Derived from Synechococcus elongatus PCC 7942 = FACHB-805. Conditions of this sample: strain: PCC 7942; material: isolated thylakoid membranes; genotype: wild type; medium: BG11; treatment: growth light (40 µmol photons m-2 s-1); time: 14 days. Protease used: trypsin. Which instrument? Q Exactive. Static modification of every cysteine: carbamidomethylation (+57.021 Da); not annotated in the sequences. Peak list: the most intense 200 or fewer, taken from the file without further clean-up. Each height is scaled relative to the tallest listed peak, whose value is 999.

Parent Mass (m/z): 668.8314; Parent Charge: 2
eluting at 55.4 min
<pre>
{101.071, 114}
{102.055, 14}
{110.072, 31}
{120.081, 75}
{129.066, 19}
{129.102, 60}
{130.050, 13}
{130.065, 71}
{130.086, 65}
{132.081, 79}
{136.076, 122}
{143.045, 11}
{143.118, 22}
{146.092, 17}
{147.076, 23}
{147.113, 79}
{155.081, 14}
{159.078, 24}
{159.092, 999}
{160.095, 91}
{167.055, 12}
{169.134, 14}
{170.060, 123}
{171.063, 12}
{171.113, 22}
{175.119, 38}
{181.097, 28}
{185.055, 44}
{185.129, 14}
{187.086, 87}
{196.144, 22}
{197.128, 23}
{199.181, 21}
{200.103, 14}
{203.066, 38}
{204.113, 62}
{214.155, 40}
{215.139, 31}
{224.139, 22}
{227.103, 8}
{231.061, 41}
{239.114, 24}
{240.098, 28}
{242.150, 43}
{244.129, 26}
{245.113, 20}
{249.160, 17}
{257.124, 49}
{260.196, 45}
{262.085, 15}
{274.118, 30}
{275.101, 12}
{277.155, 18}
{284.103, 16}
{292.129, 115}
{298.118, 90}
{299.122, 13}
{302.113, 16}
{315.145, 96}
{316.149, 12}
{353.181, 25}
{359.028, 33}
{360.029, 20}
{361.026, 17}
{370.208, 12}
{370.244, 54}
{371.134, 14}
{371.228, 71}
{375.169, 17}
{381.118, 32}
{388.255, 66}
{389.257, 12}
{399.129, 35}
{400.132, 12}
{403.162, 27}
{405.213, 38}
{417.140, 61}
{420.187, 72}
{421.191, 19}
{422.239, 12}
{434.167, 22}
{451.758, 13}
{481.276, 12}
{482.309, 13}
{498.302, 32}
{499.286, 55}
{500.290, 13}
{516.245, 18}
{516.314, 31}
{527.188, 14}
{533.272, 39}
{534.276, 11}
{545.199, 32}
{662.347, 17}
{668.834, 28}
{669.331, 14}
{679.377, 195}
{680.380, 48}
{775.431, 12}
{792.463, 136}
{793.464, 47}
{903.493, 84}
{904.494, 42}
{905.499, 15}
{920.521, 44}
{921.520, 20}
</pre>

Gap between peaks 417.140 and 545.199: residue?
The spacing of 128.059 matches glutamine (Q), whose residue mass is 128.059.

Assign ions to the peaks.
101.071 = imm(Q) | 129.102 = y1-H2O | 130.086 = y1-NH3 | 136.076 = imm(Y) | 147.113 = y1 | 159.092 = imm(W) | 160.095 = imm(W) iso1 | 203.066 = a2 | 214.155 = internal QI-CO | 231.061 = b2 | 242.150 = internal QI | 249.160 = internal IY-CO | 257.124 = internal QQ | 260.196 = y2 | 274.118 = internal DW-CO | 277.155 = internal IY | 292.129 = internal YQ | 302.113 = internal DW | 315.145 = internal WQ | 316.149 = internal WQ iso1 | 370.208 = internal QQL | 370.244 = y3-H2O | 371.228 = y3-NH3 | 388.255 = y3 | 389.257 = y3 iso1 | 399.129 = b3-H2O | 400.132 = b3-H2O iso1 | 405.213 = internal QIY | 417.140 = b3 | 420.187 = internal YQQ | 421.191 = internal YQQ iso1 | 498.302 = y4-H2O | 499.286 = y4-NH3 | 500.290 = y4-NH3 iso1 | 516.314 = y4 | 527.188 = b4-H2O | 533.272 = internal QIYQ | 534.276 = internal QIYQ iso1 | 545.199 = b4 | 662.347 = y5-NH3 | 668.834 = prec++ | 669.331 = prec++ iso1 | 679.377 = y5 | 680.380 = y5 iso1 | 775.431 = y6-NH3 | 792.463 = y6 | 793.464 = y6 iso1 | 903.493 = y7-NH3 | 904.494 = y7-NH3 iso1 | 905.499 = y7-NH3 iso2 | 920.521 = y7 | 921.520 = y7 iso1

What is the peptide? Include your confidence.
DDWQIYQQLK
Estimated probability: 99%